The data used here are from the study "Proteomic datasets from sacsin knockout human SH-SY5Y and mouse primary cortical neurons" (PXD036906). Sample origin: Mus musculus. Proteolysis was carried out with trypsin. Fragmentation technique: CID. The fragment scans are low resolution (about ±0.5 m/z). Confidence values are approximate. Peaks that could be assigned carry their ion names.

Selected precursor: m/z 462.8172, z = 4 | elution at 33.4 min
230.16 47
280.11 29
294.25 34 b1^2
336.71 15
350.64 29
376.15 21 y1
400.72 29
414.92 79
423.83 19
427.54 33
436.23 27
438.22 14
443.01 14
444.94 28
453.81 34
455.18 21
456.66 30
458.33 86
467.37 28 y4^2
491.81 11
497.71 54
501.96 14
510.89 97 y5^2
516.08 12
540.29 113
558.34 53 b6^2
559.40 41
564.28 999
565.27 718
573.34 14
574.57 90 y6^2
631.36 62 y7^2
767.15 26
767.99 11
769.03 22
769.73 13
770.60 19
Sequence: [TMT6plex]-K[TMT6plex]LQSSLK[TMT6plex]K[TMT6plex]
ID confidence: 0.99
PTMs: a TMT 6/10/11-plex tag on the N-terminus, a TMT 6/10/11-plex tag on K1, a TMT 6/10/11-plex tag on K7 and a TMT 6/10/11-plex tag on K8
Monoisotopic mass: 1847.2379 Da
Precursor mass error: +0.9 ppm
Cleavages seen: 6 of 7
From protein: Transcription factor BTF3 homolog 4 (Btf3l4, Q9CQH7)
Protein positions: 38-45
Protein's organism: Mus musculus